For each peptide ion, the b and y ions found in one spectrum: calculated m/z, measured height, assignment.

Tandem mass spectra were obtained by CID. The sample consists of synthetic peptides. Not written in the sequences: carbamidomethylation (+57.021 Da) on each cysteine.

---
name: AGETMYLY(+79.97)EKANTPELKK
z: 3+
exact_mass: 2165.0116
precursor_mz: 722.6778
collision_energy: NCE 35
masses: [258.108,275.208,307.697,358.221,359.156,388.292,415.243,450.761,490.197,514.809,517.334,579.330,614.387,633.759,653.260,669.278,700.845,715.435,757.387,766.344,776.823,825.349,829.478,838.918,889.871,900.515,904.439,946.413,954.962,1009.374,1010.460,1019.484,1028.610,1047.995,1138.416,1157.652,1266.511]
heights: [4,2,1,3,6,5,2,5,6,13,2,12,21,7,7,13,30,14,3,3,10,3,18,29,5,10,60,24,100,7,18,19,4,5,6,2,1]
annotation: ["b3","y2","y5^2","y6^2","b4","y3","y7^2","y8^2","b5","y9^2","y4","y10^2","y5","b10^2","b6","b11^2","y11^2","y6","y12^2","b7","b13^2","b14^2","y7","y13^2","b15^2","y8","y14^2","b16^2","y15^2","b8","b17^2","y16^2","y9","y17^2","b9","y10","b10"]

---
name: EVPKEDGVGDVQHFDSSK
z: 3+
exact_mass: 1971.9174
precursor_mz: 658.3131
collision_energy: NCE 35
masses: [321.177,360.669,436.204,474.233,513.741,531.746,560.257,627.304,638.302,695.815,698.336,720.331,760.337,824.384,826.881,848.390,872.910,913.913,947.458,1026.474]
heights: [17,9,6,26,3,6,11,6,29,9,3,20,23,9,17,11,100,6,3,9]
annotation: ["y3","y6^2","y4","y8^2","b10^2","y9^2","y10^2","b12^2","y12^2","y13^2","b6","y6","y14^2","y15^2","b15^2","y7","y16^2","b17^2","y8","b10"]

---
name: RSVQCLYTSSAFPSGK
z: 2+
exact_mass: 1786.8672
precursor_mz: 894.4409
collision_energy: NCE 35
masses: [291.166,388.219,441.222,471.267,504.750,522.753,535.287,548.266,591.782,606.325,627.301,631.298,659.311,693.357,700.835,723.340,744.382,749.361,772.874,780.389,792.877,816.390,821.388,881.436,907.445,1008.493,1044.500,1095.525,1182.557,1253.594,1317.614,1400.663,1584.748,1631.773,1641.769]
heights: [1,38,1,1,2,1,10,1,2,5,2,6,1,8,2,2,12,5,3,8,3,1,5,8,10,9,5,6,6,24,2,100,6,1,2]
annotation: ["y3","y4","y9^2","b4","b8^2","y10^2","y5","b9^2","b10^2","y6","b11^2","b5","y12^2","y7","b12^2","y13^2","b6","b13^2","y14^2","y8","b14^2","y15^2","b15^2","y9","b7","b8","y10","b9","b10","b11","y12","b12","b14","y15","b15"]